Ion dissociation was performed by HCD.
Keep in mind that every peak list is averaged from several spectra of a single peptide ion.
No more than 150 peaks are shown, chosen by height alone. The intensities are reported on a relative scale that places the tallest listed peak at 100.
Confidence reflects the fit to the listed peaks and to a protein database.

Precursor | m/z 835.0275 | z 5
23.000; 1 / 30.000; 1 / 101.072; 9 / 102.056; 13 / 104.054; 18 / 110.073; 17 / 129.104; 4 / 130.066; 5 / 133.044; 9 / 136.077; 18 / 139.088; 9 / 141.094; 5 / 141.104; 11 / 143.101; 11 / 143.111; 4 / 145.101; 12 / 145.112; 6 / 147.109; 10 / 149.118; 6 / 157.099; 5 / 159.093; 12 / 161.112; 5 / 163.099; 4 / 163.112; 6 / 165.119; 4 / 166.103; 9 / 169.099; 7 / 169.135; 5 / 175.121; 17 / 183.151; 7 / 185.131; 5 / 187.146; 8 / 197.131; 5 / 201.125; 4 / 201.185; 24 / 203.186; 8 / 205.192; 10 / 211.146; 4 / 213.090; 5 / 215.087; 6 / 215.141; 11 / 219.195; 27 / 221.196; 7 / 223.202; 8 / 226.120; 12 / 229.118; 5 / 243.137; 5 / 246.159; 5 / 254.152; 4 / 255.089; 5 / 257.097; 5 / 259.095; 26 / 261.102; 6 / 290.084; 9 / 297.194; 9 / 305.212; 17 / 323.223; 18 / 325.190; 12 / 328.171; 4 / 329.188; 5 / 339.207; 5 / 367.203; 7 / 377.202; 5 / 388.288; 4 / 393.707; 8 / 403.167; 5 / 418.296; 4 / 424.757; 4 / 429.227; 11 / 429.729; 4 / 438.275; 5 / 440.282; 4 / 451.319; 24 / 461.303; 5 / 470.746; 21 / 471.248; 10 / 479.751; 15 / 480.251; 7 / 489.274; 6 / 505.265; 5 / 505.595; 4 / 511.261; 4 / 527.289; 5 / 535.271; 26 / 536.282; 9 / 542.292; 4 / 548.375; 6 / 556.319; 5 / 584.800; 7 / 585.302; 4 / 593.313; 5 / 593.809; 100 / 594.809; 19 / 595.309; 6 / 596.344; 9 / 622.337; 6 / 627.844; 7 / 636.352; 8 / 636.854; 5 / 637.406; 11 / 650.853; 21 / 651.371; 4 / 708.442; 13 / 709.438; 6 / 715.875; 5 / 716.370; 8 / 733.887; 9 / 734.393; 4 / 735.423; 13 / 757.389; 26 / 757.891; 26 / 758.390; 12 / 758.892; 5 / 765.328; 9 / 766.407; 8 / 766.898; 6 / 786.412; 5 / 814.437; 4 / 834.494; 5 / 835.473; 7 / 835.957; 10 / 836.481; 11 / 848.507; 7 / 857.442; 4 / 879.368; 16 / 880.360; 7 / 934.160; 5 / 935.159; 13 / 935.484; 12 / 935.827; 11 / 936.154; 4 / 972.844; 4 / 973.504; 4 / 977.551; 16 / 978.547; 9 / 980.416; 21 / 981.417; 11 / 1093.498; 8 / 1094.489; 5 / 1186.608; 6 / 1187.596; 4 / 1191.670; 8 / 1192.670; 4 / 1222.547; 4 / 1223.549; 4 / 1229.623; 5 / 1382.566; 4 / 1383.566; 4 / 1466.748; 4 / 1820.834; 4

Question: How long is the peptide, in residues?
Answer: Residue count: 34.

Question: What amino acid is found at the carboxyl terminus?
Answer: Arginine [R].

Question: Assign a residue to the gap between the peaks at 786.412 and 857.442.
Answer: The gap comes to 71.030. The residue that fits is alanine (A), residue mass 71.037.

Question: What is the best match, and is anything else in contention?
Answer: [+304.2054]-GGHTEATIDLMTLAGFK[+304.2054]PAGVLC[+57.0215]ELTNDDGTMAR
Est. probability: 99%

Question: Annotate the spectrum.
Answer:
y1	175.121
y2	246.159
y3	377.202
y5	535.271
y7	765.328
y8	879.368
y9	980.416
y10	1093.498
y11	1222.547
y12	1382.566
b3	556.319
b4^2	329.188
b5	786.412
b5^2	393.707
b6	857.442
b6^2	429.227
b7^2	479.751
b9	1186.608
b9^2	593.809
b11^2	715.875
b12^2	766.407
b7-18^2	470.746
b8-18^2	527.289
b9-18^2	584.800
b12-18^2	757.389
int. PAG	226.120
int. PAGV	325.190
int. LC[+57.0215]E	403.167
int. PAGVL	438.275
int. GFK[+304.2054]	637.406
int. AGFK[+304.2054]	708.442
imm E	102.056
imm M	104.054
imm H	110.073
imm C(cam)	133.044
cleaved tag	305.212
b6^2+i	429.729
b7-18^2+i	471.248
b7^2+i	480.251
y5+i	536.282
b9-18^2+i	585.302
int. AGFK[+304.2054]+i	709.438
b11^2+i	716.370
b12-18^2+i	757.891
b12-18^2+2i	758.390
b12-18^2+3i	758.892
b12^2+i	766.898
y8+i	880.360
y9+i	981.417
y10+i	1094.489
b9+i	1187.596
y11+i	1223.549
y12+i	1383.566

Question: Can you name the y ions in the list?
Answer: y1, y2, y3, y5, y7, y8, y9, y10, y11 and y12.

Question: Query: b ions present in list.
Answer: b3, b4, b5, b6, b7, b9, b11 and b12.

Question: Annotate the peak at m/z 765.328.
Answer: Ion: y7. m/z: 765.328. Corresponds to the last 7 residues (DDGTMAR), charge 1+.

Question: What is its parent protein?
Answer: 3,4-dihydroxy-2-butanone 4-phosphate synthase (ribB, P0A7J0), residues 151 to 184.